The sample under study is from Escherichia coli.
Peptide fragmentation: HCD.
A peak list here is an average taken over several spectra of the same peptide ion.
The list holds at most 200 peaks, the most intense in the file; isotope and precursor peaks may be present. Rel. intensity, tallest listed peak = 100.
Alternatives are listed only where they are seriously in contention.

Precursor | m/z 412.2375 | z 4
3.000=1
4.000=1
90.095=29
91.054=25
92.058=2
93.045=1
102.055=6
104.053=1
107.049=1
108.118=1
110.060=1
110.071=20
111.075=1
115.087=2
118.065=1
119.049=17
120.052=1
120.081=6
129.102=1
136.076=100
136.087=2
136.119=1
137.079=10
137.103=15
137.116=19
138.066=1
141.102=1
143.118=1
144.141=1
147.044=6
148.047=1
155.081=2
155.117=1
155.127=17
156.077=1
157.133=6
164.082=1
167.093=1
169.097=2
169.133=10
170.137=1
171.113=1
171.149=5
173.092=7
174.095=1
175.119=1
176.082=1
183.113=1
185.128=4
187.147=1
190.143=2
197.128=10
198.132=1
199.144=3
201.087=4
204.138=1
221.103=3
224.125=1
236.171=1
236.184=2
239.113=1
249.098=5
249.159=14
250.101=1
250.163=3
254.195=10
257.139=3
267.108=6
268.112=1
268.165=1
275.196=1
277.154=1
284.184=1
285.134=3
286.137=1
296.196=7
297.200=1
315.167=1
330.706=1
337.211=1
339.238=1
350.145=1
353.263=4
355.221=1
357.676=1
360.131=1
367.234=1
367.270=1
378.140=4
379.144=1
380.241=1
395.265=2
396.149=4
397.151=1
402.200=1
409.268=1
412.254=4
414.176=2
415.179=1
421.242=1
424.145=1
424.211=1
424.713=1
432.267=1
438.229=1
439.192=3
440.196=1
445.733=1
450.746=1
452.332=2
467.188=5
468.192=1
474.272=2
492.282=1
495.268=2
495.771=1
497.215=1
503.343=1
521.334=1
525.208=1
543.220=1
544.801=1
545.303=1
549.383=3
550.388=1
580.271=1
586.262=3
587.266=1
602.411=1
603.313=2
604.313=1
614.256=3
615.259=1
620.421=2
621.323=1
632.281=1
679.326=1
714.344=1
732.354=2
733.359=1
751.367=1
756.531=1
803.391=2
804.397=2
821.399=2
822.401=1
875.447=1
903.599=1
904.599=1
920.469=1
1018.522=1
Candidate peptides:
1. YLAEEHFK[Label:13C(6)15N(2)]APVVVK[Label:13C(6)15N(2)] [99%]
Formula: C66[13C]12H120N14[15N]4O20 | Share of listed intensity explained: 64% | Cleavages seen: 9 of 13 | From protein: Asparagine--tRNA ligase (asnS, P0A8M0) | Position in protein: 344-357 | Species: Escherichia coli | Order taken from the database: Y1-L2, A3-H6
Assignments: 102.055 = E immonium, 110.071 = H immonium, 111.075 = H immonium isotope, 120.081 = F immonium, 136.076 = Y immonium, 137.079 = Y immonium isotope, 137.116 = y1-18, 141.102 = internal-AP-28, 155.127 = y1, 157.133 = internal-LA-28, 169.097 = internal-AP, 169.133 = internal-PV-28, 170.137 = internal-PV-28 isotope, 171.149 = internal-VV-28, 173.092 = internal-AE-28, 174.095 = internal-AE-28 isotope, 185.128 = internal-LA, 197.128 = internal-PV, 198.132 = internal-PV isotope, 199.144 = internal-VV, 201.087 = internal-AE, 236.184 = y2-18, 239.113 = internal-EH-28, 249.098 = internal-EH-18, 249.159 = a2, 250.101 = internal-EH-18 isotope, 250.163 = a2 isotope, 254.195 = y2, 257.139 = internal-HF-28, 267.108 = internal-EH, 268.112 = internal-EH isotope, 268.165 = internal-APV, 275.196 = y5^2+, 277.154 = b2, 284.184 = internal-FK[Label:13C(6)15N(2)], 285.134 = internal-HF, 286.137 = internal-HF isotope, 296.196 = internal-PVV, 297.200 = internal-PVV isotope, 353.263 = y3, 355.221 = internal-FK[Label:13C(6)15N(2)]A, 367.234 = internal-APVV, 378.140 = internal-EEH-18, 379.144 = internal-EEH-18 isotope, 395.265 = internal-PVVV, 396.149 = internal-EEH, 397.151 = internal-EEH isotope, 414.176 = internal-EHF, 415.179 = internal-EHF isotope, 421.242 = internal-HFK[Label:13C(6)15N(2)], 452.332 = y4, 467.188 = internal-AEEH, 468.192 = internal-AEEH isotope, 492.282 = internal-HFK[Label:13C(6)15N(2)]A, 543.220 = internal-EEHF, 549.383 = y5, 550.388 = y5 isotope, 620.421 = y6, 756.531 = y7, 903.599 = y8, 904.599 = y8 isotope